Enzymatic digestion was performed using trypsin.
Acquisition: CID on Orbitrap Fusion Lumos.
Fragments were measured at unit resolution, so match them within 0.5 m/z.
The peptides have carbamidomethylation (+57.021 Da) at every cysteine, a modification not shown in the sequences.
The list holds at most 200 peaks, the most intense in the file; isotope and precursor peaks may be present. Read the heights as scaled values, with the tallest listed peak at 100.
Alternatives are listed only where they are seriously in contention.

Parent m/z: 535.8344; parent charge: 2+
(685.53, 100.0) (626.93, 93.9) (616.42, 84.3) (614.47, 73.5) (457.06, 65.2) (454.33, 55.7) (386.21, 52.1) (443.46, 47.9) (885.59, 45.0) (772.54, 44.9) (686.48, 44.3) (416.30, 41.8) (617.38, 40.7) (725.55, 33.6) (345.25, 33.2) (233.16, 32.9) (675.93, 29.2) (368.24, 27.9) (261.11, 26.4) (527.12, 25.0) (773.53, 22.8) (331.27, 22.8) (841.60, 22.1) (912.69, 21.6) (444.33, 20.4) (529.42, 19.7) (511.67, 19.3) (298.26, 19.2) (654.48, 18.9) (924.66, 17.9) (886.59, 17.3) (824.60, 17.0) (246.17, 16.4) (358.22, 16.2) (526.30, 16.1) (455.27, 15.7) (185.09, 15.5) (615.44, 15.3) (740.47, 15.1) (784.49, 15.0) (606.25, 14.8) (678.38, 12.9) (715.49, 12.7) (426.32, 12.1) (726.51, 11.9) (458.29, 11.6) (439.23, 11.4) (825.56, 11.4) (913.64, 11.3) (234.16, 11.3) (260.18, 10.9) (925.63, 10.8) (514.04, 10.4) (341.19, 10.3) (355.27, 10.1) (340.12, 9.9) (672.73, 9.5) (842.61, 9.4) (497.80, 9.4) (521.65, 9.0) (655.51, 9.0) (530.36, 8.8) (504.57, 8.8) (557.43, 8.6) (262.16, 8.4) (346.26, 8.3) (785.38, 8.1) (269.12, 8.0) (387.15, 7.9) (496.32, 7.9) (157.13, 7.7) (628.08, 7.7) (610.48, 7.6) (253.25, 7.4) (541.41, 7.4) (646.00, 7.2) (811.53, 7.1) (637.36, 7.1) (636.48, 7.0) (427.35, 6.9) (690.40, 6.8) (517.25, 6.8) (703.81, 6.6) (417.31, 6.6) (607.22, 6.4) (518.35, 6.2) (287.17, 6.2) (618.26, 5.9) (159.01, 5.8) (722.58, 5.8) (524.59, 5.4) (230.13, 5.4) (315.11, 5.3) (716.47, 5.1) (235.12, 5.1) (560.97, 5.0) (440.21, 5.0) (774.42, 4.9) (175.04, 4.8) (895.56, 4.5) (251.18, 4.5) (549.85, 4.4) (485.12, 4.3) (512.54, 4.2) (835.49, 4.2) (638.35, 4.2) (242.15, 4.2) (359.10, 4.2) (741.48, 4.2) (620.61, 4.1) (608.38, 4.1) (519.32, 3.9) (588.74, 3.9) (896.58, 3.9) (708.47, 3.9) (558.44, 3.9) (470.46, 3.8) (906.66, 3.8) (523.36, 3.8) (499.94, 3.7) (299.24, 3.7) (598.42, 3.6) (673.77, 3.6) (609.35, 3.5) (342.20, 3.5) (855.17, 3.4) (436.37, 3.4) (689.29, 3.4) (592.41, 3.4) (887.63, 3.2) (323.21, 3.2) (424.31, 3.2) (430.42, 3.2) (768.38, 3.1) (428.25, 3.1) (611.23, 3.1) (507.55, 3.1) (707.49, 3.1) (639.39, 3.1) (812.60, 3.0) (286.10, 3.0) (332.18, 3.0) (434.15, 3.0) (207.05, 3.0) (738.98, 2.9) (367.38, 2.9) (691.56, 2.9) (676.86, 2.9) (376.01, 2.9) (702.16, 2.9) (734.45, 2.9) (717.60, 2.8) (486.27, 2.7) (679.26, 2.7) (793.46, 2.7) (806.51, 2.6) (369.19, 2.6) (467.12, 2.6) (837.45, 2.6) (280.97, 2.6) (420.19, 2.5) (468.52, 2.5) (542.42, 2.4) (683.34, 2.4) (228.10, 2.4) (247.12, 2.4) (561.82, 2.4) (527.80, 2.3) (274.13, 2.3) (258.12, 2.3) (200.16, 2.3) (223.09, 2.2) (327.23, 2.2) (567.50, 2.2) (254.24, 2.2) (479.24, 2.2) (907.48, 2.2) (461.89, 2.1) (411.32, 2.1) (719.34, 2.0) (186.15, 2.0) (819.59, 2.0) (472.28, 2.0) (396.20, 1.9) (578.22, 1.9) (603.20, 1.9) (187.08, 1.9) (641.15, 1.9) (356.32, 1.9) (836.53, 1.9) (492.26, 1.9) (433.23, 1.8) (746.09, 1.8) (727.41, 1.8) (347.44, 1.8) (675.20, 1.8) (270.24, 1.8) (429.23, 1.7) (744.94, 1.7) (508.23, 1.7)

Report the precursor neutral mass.
M = (m/z − 1.00728) × 2 = 1069.654 Da.

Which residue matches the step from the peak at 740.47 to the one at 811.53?
With a residue mass of 71.04, alanine (A) matches the gap of 71.06.

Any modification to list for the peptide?
No, none.

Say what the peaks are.
y2: 260.18
y3: 331.27
y4: 444.33
y5: 557.43
y6: 614.47
y7: 685.53
y8: 784.49
y9: 841.60
y10: 912.69
y10(2+): 457.06
b3: 230.13
b4: 287.17
b5: 386.21
b9: 740.47
b10: 811.53
b11: 924.66
y4-18: 426.32
y9-17: 824.60
b4-18: 269.12
b5-18: 368.24
b6-18: 439.23
b7-18: 496.32
b10-18: 793.46
a5: 358.22
prec-18(2+): 527.12
b5-18 isotope: 369.19
b5 isotope: 387.15
y5 isotope: 558.44
y6 isotope: 615.44
y7 isotope: 686.48
b9 isotope: 741.48
y8 isotope: 785.38
b10 isotope: 812.60
y9-17 isotope: 825.56
y9 isotope: 842.61
y10 isotope: 913.64
b11 isotope: 925.63

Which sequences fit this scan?
SAAGVAGLLALK (prob. 99%)

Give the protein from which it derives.
Threonine synthase (H641_02028, U1FE72), residues 292 to 303; the same sequence is also encoded elsewhere (other genes: 1).

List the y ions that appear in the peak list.
y2, y3, y4, y5, y6, y7, y8, y9 and y10.